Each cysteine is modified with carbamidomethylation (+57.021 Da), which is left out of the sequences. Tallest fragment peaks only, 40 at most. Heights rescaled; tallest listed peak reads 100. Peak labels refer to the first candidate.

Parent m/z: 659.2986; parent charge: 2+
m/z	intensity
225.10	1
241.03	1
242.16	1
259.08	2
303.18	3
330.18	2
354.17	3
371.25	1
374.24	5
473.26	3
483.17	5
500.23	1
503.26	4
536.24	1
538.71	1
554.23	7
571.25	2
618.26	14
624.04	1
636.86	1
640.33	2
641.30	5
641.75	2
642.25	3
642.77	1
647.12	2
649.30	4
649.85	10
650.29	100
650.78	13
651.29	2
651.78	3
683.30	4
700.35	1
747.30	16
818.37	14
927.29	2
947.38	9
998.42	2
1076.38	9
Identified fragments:
| m/z | ion |
|---|---|
| 225.10 | b2-NH3 |
| 303.18 | y2 |
| 354.17 | b3-NH3 |
| 374.24 | y3 |
| 483.17 | b4-NH3 |
| 500.23 | b4 |
| 503.26 | y4 |
| 554.23 | b5-NH3 |
| 571.25 | b5 |
| 618.26 | y5 |
| 650.29 | prec-H2O++ |
| 683.30 | b6-NH3 |
| 700.35 | b6 |
| 747.30 | y6 |
| 818.37 | y7 |
| 947.38 | y8 |
| 1076.38 | y9 |
Proposed peptide: QLEEAEDEAQR - almost certain
Precursor mass error: -1.4 ppm
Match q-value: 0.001
Measured neutral mass: 1316.583 Da
Residues the ladder does not order: Q1-L2, Q10-R11

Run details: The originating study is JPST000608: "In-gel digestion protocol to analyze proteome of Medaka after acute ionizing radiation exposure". The peptides result from digestion with trypsin. Fragment m/z values are accurate only to about 0.5.